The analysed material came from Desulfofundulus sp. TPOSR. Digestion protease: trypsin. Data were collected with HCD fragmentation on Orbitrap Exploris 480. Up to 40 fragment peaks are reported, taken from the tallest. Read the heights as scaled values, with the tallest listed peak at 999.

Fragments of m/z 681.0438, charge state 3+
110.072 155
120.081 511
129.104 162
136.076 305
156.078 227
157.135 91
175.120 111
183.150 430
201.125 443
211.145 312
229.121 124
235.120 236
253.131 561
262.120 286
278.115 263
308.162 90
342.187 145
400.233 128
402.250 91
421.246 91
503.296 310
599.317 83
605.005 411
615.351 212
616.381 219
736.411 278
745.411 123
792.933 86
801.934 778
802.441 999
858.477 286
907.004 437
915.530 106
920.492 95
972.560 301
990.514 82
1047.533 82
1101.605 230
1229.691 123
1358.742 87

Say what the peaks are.
ion	m/z
y1+ +R	175.120
y3+ +VQ	402.250
y4+ +T	503.296
y5+ +I	616.381
y7+ +GE	802.441
y8+ +L	915.530
y9+ +G	972.560
y10+ +E	1101.605
y11+ +K	1229.691
y11++	615.351
y12+ +E	1358.742
y13++ +L	736.411
y14++ +M	801.934
y15++ +L	858.477
y16++ +P	907.004
y16+++	605.005
b2+ +EV	229.121
y14-H2O++	792.933
b3-H2O+	308.162
b4-H2O+	421.246
a2+	201.125
internal PL-CO	183.150
internal PL	211.145
internal PLM	342.187

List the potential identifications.
EVPLMLEKEGLGEITVQR
Estimated confidence: 99%